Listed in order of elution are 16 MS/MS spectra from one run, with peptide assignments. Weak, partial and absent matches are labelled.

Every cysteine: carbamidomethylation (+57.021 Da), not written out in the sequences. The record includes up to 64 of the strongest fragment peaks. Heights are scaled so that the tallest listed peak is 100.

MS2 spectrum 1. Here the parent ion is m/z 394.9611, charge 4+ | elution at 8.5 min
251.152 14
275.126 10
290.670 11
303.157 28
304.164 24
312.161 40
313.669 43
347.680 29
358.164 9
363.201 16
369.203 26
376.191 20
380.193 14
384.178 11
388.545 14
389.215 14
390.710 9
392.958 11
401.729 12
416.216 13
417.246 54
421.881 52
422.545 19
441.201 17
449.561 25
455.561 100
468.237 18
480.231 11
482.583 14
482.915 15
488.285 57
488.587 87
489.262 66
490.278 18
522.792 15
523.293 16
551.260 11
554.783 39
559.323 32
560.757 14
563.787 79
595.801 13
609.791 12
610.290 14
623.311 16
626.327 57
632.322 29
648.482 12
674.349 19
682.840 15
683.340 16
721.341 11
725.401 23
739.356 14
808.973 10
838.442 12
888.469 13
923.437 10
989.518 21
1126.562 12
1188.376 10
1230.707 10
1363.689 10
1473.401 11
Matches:
  LVTHHTYVHENVK [99%]
Precursor mass error: -0.3 ppm
Ions assigned: 489.26: y4 | 626.33: y5 | 313.67: y5²⁺ | 725.40: y6 | 363.20: y6²⁺ | 888.47: y7 | 989.52: y8 | 1126.56: y9 | 563.79: y9²⁺ | 376.19: y9³⁺ | 632.32: y10²⁺ | 421.88: y10³⁺ | 682.84: y11²⁺ | 455.56: y11³⁺ | 488.59: y12³⁺ | 554.78: y9-H2O²⁺ | 623.31: y10-H2O²⁺ | 390.71: parent-NH3⁴⁺ | 275.13: int HH | 683.34: y11²⁺ 13C

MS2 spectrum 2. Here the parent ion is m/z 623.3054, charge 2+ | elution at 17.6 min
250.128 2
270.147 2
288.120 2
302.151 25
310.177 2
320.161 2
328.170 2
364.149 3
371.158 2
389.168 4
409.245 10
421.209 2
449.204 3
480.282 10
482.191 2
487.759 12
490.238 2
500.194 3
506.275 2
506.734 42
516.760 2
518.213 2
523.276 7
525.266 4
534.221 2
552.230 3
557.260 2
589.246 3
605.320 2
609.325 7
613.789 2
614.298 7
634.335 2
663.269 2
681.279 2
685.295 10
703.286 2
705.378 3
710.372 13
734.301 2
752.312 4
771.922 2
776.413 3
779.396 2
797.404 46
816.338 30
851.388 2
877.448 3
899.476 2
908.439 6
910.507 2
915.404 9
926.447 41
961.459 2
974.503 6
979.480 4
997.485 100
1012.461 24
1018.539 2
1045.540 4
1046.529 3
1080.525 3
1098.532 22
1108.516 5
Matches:
  FTAESTEAYVK [99%]
Precursor mass error: +3.0 ppm
Ions assigned: 409.25: y3 | 480.28: y4 | 609.33: y5 | 710.37: y6 | 797.40: y7 | 926.45: y8 | 997.49: y9 | 1098.53: y10 | 320.16: b3 | 449.20: b4 | 779.40: y7-H2O | 908.44: y8-H2O | 979.48: y9-H2O | 490.24: y9-H2O²⁺ | 1080.53: y10-H2O | 302.15: b3-H2O | 421.21: a4 | 614.30: parent-H2O²⁺ | 288.12: int AES | 364.15: int EAY | 389.17: int TAES

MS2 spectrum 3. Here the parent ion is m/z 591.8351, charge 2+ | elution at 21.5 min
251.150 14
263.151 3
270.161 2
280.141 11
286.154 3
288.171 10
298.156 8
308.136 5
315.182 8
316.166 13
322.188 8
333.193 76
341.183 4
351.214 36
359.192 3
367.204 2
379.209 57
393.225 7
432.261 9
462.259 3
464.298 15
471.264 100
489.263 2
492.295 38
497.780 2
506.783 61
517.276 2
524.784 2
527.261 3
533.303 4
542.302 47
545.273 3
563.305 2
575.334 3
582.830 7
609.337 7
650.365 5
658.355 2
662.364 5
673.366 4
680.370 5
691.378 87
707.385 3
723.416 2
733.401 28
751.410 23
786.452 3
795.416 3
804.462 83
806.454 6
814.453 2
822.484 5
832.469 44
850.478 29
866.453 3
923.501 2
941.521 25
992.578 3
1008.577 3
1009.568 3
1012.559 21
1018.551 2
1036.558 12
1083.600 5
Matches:
  VAAHITGTVWK [99%]
Precursor mass error: -0.0 ppm
Ions assigned: 333.19: y2 | 432.26: y3 | 533.30: y4 | 691.38: y6 | 804.46: y7 | 941.52: y8 | 471.26: y8²⁺ | 1012.56: y9 | 506.78: y9²⁺ | 1083.60: y10 | 542.30: y10²⁺ | 379.21: b4 | 492.30: b5 | 650.37: b7 | 751.41: b8 | 850.48: b9 | 1036.56: b10 | 315.18: y2-H2O | 316.17: y2-NH3 | 673.37: y6-H2O | 786.45: y7-H2O | 462.26: y8-H2O²⁺ | 497.78: y9-H2O²⁺ | 575.33: b6-H2O | 288.17: b6-H2O²⁺ | 733.40: b8-H2O | 367.20: b8-H2O²⁺ | 832.47: b9-H2O | 1018.55: b10-H2O | 351.21: a4 | 464.30: a5 | 723.42: a8 | 822.48: a9 | 582.83: parent-H2O²⁺ | 251.15: int HI | 280.14: int AAH | 286.15: int VW | 322.19: int AHI | 359.19: int TGTV | 393.23: int AAHI

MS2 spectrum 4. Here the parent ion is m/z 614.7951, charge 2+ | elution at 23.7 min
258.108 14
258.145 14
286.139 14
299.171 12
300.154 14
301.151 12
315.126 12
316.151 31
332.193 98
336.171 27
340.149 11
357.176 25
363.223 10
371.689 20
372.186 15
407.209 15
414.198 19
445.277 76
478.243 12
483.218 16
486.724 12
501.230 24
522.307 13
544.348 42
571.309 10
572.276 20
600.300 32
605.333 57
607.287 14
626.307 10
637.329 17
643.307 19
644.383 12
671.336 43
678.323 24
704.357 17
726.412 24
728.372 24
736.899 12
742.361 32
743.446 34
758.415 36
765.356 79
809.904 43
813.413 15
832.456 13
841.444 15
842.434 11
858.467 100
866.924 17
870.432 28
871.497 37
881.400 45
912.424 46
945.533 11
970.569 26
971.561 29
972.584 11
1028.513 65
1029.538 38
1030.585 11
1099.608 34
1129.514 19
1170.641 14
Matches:
  SDLFSAETMAR at M+1 [80%]
Ions assigned: 478.24: y4 | 607.29: y5 | 678.32: y6 | 765.36: y7 | 912.42: y8 | 316.15: b3

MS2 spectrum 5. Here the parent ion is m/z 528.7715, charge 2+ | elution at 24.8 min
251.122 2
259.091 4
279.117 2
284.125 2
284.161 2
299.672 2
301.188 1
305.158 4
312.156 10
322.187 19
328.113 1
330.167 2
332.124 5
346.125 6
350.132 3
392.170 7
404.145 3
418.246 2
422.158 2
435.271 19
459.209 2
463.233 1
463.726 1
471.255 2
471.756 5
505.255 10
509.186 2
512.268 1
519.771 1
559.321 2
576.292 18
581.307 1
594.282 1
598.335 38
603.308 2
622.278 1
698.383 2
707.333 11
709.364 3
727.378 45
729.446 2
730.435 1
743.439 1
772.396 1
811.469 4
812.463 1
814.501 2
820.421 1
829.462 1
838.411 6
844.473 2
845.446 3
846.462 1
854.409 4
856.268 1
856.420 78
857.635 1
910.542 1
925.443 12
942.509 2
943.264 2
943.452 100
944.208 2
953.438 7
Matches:
  LSEEYLFR [99%]
Precursor mass error: -0.3 ppm
Ions assigned: 322.19: y2 | 435.27: y3 | 598.34: y4 | 299.67: y4²⁺ | 727.38: y5 | 856.42: y6 | 943.45: y7 | 330.17: b3 | 459.21: b4 | 622.28: b5 | 305.16: y2-NH3 | 418.25: y3-NH3 | 581.31: y4-NH3 | 709.36: y5-H2O | 838.41: y6-H2O | 925.44: y7-H2O | 312.16: b3-H2O | 519.77: parent-H2O²⁺ | 259.09: int EE | 328.11: int SEE-H2O | 346.13: int SEE | 404.15: int EEY-H2O | 422.16: int EEY | 509.19: int SEEY

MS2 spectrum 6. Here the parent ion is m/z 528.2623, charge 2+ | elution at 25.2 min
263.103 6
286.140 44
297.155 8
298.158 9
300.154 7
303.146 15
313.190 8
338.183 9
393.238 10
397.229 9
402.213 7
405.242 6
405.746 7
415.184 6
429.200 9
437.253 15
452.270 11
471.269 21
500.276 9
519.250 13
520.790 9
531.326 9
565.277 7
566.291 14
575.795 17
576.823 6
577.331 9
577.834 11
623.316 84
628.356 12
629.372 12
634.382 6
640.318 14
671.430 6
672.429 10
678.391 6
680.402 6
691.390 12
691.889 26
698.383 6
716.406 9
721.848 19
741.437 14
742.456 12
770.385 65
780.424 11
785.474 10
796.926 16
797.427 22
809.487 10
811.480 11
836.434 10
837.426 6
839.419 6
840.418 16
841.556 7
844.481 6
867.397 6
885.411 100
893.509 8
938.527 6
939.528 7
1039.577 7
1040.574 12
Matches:
  GLDFGEVYR [99%]
Precursor mass error: +1.6 ppm
Ions assigned: 338.18: y2 | 437.25: y3 | 566.29: y4 | 623.32: y5 | 770.39: y6 | 885.41: y7 | 286.14: b3 | 867.40: y7-H2O

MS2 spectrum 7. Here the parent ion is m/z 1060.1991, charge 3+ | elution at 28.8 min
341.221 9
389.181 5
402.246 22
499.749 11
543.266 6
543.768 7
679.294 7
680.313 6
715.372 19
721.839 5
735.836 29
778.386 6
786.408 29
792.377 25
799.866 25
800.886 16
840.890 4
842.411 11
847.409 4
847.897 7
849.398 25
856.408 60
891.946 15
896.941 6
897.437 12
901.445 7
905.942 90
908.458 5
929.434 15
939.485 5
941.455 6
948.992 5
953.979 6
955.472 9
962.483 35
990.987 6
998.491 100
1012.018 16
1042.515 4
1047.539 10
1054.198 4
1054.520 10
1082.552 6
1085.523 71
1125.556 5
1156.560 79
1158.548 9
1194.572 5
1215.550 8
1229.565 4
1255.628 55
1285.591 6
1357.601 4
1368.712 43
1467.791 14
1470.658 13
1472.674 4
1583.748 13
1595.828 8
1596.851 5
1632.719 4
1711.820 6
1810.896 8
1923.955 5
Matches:
  LPESGLRADDACGQLQVIVASPDAPTN(+0.98)GLGR [95%]
Precursor mass error: +1.0 ppm
Ions assigned: 402.25: y4 | 715.37: y7 | 786.41: y8 | 901.45: y9 | 998.49: y10 | 499.75: y10²⁺ | 1085.52: y11 | 543.27: y11²⁺ | 1156.56: y12 | 1255.63: y13 | 1368.71: y14 | 1467.79: y15 | 1595.83: y16 | 939.49: b9 | 1054.52: b10 | 1125.56: b11 | 1285.59: b12 | 1470.66: b14 | 735.84: b14²⁺ | 1583.75: b15 | 792.38: b15²⁺ | 1711.82: b16 | 856.41: b16²⁺ | 1810.90: b17 | 905.94: b17²⁺ | 1923.96: b18 | 962.48: b18²⁺ | 1012.02: b19²⁺ | 1047.54: b20²⁺ | 847.41: b16-H2O²⁺ | 847.90: b16-NH3²⁺ | 896.94: b17-H2O²⁺ | 897.44: b17-NH3²⁺ | 953.98: b18-NH3²⁺ | 1082.55: b21-NH3²⁺ | 1054.20: parent-H2O³⁺ | 341.22: int LQV | 543.77: y11²⁺ 13C

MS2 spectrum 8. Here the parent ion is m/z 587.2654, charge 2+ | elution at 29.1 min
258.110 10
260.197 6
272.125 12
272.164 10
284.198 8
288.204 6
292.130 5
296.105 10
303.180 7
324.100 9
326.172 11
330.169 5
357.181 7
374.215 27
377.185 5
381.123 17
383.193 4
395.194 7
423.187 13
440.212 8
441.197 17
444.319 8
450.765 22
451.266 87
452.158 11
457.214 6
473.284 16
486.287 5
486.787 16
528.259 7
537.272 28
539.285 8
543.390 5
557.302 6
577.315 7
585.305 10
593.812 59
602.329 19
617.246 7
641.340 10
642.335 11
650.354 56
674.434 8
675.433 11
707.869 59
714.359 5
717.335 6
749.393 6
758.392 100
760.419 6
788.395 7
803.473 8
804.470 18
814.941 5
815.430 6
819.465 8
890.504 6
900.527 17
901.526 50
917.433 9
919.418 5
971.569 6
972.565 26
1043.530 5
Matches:
  SIAEGVCYGAF [65%]
Ions assigned: 457.21: y4 | 617.25: y5 | 272.16: b3 | 557.30: b6 | 717.34: b7 | 383.19: b4-H2O | 539.29: b6-H2O | 919.42: b9-H2O

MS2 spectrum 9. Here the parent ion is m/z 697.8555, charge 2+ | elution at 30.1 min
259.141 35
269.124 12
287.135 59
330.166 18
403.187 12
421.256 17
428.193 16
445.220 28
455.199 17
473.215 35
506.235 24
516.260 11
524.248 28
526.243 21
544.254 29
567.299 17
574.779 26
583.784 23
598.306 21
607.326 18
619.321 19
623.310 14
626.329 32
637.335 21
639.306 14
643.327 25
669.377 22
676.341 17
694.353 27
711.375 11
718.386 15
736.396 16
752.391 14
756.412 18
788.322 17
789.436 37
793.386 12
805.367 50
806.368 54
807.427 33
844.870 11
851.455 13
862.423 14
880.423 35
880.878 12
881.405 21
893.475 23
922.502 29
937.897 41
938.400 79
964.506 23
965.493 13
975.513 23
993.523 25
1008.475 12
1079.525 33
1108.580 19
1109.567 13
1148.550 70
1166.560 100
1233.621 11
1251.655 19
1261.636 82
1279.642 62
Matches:
  TGGAWAVIHADSLP [99%]
Precursor mass error: -1.8 ppm
Ions assigned: 639.31: y6 | 752.39: y7 | 851.46: y8 | 922.50: y9 | 1108.58: y10 | 287.14: b4 | 473.22: b5 | 544.25: b6 | 643.33: b7 | 756.41: b8 | 893.48: b9 | 964.51: b10 | 1079.53: b11 | 1166.56: b12 | 583.78: b12²⁺ | 1279.64: b13 | 269.12: b4-H2O | 455.20: b5-H2O | 526.24: b6-H2O | 1148.55: b12-H2O | 574.78: b12-H2O²⁺ | 1261.64: b13-H2O | 259.14: a4 | 445.22: a5 | 516.26: a6 | 1251.66: a13 | 421.26: int AVIH

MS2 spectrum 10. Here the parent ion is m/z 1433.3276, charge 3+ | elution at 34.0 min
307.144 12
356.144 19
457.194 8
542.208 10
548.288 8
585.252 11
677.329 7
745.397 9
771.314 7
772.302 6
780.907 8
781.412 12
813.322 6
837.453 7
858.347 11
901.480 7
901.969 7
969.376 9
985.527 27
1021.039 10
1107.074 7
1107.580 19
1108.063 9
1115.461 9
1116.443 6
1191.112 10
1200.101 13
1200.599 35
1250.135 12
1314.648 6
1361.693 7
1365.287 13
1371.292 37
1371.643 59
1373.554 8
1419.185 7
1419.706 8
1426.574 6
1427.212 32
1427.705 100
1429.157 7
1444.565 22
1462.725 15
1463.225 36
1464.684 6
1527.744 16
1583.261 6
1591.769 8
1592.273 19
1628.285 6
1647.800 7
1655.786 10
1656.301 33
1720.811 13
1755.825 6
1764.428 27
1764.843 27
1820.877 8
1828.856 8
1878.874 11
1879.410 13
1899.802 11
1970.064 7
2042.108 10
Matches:
  DAPEETQSEGAEEAPEEVGEGDAPAQLAQSELNKIEQICK at M+1 [90%]
Ions assigned: 307.14: y2 | 548.29: y4 | 677.33: y5 | 1361.69: y11 | 745.40: y12²⁺ | 780.91: y13²⁺ | 837.45: y14²⁺ | 901.48: y15²⁺ | 1970.06: y17 | 985.53: y17²⁺ | 1021.04: y18²⁺ | 1107.07: y20²⁺ | 1200.10: y22²⁺ | 1427.21: y26²⁺ | 1462.73: y27²⁺ | 1591.77: y29²⁺ | 1655.79: y31²⁺ | 542.21: b5 | 771.31: b7 | 858.35: b8 | 1115.46: b11 | 1373.55: b13 | 1444.57: b14 | 1191.11: y22-H2O²⁺ | 1583.26: y29-NH3²⁺ | 969.38: b9-H2O | 1426.57: b14-H2O | 356.14: int PEE | 457.19: int PEET | 585.25: int PEETQ | 781.41: y13²⁺ 13C | 1107.58: y20²⁺ 13C | 1200.60: y22²⁺ 13C | 1427.71: y26²⁺ 13C | 1463.23: y27²⁺ 13C | 1592.27: y29²⁺ 13C | 1656.30: y31²⁺ 13C

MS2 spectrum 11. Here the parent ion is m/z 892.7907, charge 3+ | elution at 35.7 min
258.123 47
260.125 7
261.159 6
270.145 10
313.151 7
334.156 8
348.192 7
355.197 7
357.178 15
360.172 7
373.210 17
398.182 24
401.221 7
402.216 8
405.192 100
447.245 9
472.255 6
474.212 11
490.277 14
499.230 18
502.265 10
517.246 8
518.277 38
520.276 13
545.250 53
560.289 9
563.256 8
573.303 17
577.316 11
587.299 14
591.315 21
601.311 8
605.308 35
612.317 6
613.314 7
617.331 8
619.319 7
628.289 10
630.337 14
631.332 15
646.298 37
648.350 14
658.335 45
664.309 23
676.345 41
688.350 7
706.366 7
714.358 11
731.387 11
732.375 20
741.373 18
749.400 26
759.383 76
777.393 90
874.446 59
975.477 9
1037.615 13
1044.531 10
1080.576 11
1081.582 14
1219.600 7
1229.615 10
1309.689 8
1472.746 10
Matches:
  IFQNQQAGDFVVVNADDADVLGLAR at M+1 [40%]
  MNEELAITIGTVAREARENLGMTR at M+1 [15%]
The evidence is split between these peptides.
Ions assigned for the leading candidate: 1044.53: y10 | 1229.62: y12 | 261.16: b2 | 631.33: b5 | 759.38: b6 | 613.31: b5-H2O | 741.37: b6-H2O | 731.39: a6

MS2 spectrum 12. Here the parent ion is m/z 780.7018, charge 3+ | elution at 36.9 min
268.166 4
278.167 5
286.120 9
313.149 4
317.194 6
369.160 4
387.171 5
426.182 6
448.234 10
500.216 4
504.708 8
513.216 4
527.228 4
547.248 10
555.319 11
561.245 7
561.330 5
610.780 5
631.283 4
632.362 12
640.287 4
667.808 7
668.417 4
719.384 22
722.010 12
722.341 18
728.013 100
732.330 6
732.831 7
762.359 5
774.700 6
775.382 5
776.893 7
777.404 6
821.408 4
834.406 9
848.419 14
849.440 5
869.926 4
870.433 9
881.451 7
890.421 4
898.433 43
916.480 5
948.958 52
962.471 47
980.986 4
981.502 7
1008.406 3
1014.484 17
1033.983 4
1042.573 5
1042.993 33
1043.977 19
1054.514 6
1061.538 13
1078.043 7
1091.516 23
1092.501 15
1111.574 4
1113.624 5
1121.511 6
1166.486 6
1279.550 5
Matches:
  GTPGMTGADLENLVNESALMAAR with a sodium ion in place of a proton (+21.982 Da) (unlocalised) [90%]
Ions assigned: 317.19: y3 | 448.23: y4 | 632.36: y6 | 719.38: y7 | 848.42: y8 | 962.47: y9 | 1061.54: y10 | 776.89: y14²⁺ | 834.41: y15²⁺ | 869.93: y16²⁺ | 898.43: y17²⁺ | 948.96: y18²⁺ | 1014.48: y19²⁺ | 1042.99: y20²⁺ | 1091.52: y21²⁺ | 728.01: y21³⁺ | 313.15: b4 | 1166.49: b12 | 1279.55: b13 | 1033.98: y20-H2O²⁺ | 426.18: b5-H2O | 527.23: b6-H2O | 774.70: parent-H2O³⁺ | 286.12: int PGM | 387.17: int TPGM

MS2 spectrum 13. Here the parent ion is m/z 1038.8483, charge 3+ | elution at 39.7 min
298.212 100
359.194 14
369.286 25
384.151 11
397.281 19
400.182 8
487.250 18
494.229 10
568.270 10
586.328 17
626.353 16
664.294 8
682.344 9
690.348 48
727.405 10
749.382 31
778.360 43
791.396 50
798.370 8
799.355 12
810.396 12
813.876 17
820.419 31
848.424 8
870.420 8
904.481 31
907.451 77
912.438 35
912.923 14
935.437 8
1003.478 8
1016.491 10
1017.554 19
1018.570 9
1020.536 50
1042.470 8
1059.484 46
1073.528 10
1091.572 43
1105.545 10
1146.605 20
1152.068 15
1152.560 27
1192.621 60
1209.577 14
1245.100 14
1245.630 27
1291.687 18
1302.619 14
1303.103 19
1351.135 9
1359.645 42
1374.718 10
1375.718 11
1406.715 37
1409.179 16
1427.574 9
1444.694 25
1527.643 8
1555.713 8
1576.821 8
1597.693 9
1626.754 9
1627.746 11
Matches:
  LLAVNDADGTIFNGDGIDVTALSAYVQDPK and a sodium ion in place of a proton (+21.982 Da), position not fixed by the fragments [90%]
Ions assigned: 359.19: y3 | 487.25: y4 | 586.33: y5 | 749.38: y6 | 820.42: y7 | 907.45: y8 | 1020.54: y9 | 1091.57: y10 | 1192.62: y11 | 1291.69: y12 | 1406.72: y13 | 1576.82: y15 | 1016.49: y19²⁺ | 1152.07: y22²⁺ | 1209.58: y23²⁺ | 1245.10: y24²⁺ | 1302.62: y25²⁺ | 1359.65: y26²⁺ | 1409.18: y27²⁺ | 1444.69: y28²⁺ | 298.21: b3 | 397.28: b4 | 626.35: b6 | 848.42: y16-H2O²⁺ | 1351.14: y26-NH3²⁺ | 369.29: a4 | 400.18: int AVND | 1152.56: y22²⁺ 13C

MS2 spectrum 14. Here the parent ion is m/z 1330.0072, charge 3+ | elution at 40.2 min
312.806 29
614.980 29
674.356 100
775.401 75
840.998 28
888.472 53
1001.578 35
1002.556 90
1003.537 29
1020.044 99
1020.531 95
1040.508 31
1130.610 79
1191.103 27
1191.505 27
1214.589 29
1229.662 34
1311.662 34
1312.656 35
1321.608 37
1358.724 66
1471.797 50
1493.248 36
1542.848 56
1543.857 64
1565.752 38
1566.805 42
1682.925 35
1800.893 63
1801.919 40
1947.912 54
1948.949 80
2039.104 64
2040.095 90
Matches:
  TTDVTGSVKLPENVEMVM(+15.99)PGDNIAIEVELITPVAMEK at M+2 [55%]
  TTDVTGSVKLPENVEM(+15.99)VMPGDNIAIEVELITPVAMEK at M+2 [30%]
Same sequence; the site is what is uncertain.
Ions assigned for the leading candidate: 674.36: y6 | 775.40: y7 | 888.47: y8 | 1001.58: y9 | 1130.61: y10 | 1229.66: y11 | 1358.72: y12 | 1471.80: y13 | 1542.85: y14 | 2039.10: y19 | 1020.04: y19²⁺ | 1002.56: b10 | 1800.89: b17 | 1947.91: b18 | 1493.25: b28²⁺ | 1543.86: y14 13C | 2040.10: y19 13C

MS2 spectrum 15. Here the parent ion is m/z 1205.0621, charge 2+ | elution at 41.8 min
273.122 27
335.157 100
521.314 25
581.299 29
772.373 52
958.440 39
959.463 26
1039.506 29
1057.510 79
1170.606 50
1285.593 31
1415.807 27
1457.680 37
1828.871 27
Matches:
  TGIETGNVDAVLDGDLEEFVTSQ [90%]
Precursor mass error: -5.6 ppm
Ions assigned: 335.16: y3 | 581.30: y5 | 772.37: b8 | 958.44: b10 | 1057.51: b11 | 1170.61: b12 | 1457.68: b15 | 1828.87: b18 | 1039.51: b11-H2O | 273.12: int TGN

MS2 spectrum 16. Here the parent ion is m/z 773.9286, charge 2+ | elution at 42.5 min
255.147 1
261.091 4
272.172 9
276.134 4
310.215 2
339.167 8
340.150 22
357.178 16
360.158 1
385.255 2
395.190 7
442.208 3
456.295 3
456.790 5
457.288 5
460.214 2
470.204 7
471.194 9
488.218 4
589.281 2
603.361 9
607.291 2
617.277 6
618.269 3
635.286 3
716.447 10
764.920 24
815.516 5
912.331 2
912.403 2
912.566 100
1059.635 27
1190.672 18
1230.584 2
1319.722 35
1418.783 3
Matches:
  QVEMFPVLFAIPR [99%]
Precursor mass error: +3.2 ppm
Ions assigned: 272.17: y2 | 385.26: y3 | 456.30: y4 | 603.36: y5 | 716.45: y6 | 815.52: y7 | 912.57: y8 | 456.79: y8²⁺ | 1059.64: y9 | 1190.67: y10 | 1319.72: y11 | 1418.78: y12 | 357.18: b3 | 488.22: b4 | 635.29: b5 | 255.15: y2-NH3 | 339.17: b3-H2O | 340.15: b3-NH3 | 470.20: b4-H2O | 471.19: b4-NH3 | 617.28: b5-H2O | 607.29: a5 | 764.92: parent-H2O²⁺ | 261.09: int EM | 310.22: int PVL | 360.16: int VEM | 457.29: y8²⁺ 13C

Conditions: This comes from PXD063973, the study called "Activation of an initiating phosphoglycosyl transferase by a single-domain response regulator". The sample originates from Myxococcus xanthus DK 1622. Experimental condition: strain: DK1622 background; material: cells. Peptides were generated by digestion with trypsin. Mass spectrometer: Orbitrap Exploris 480. Fragmentation method: HCD.